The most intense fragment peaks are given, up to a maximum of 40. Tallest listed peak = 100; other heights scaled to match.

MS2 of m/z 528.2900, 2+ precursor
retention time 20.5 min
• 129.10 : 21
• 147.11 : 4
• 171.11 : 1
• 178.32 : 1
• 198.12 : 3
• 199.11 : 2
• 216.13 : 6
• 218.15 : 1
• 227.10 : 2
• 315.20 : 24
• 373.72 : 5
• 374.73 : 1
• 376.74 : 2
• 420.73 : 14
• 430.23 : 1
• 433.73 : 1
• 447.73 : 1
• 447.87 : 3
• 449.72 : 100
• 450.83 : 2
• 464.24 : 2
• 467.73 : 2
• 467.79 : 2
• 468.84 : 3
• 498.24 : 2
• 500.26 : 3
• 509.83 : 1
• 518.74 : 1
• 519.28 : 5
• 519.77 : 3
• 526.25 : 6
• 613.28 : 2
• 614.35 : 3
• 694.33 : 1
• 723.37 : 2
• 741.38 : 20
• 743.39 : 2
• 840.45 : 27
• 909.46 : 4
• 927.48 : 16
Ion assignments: y1 +K = 147.11; y2 +A = 218.15; y3 +P = 315.20; y4 +D = 430.23; y6 +LA = 614.35; y7 +E = 743.39; y8 +P = 840.45; y8²⁺ = 420.73; y9 +S = 927.48; y9²⁺ = 464.24; b2 +KS = 216.13; b7 = 741.38; b9 +PA = 909.46; y1-H2O = 129.10; b2-H2O = 198.12; b2-NH3 = 199.11; b7-H2O = 723.37; prec-H2O²⁺ = 519.28; int(PE) = 227.10; int(PELAD) = 526.25
Top candidate: KSPELADPAK - firm
Modifications: none
Chemical formula: C46H78N12O16
Monoisotopic mass: 1054.5659 Da
Share of listed intensity explained: 54%
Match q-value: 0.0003
Neutral mass: 1054.565 Da
Stretches of unproven order: L5-A6

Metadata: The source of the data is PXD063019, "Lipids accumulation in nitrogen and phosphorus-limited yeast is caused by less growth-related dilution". The study's record names Yarrowia lipolytica and Rhodotorula toruloides. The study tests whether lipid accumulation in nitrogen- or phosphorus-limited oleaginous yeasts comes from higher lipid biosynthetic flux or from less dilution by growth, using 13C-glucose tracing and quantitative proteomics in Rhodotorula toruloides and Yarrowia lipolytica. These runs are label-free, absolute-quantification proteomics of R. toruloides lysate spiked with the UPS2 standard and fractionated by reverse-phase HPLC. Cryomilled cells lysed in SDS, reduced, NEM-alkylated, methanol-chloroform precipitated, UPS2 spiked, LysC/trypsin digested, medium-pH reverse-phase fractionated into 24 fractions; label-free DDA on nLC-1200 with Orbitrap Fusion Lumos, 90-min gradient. Sample details: strain: IFO0880; material: cells; method: label-free data-dependent acquisition, Orbitrap Fusion Lumos. The proteins were cleaved with trypsin. The peptide ions were fragmented by HCD.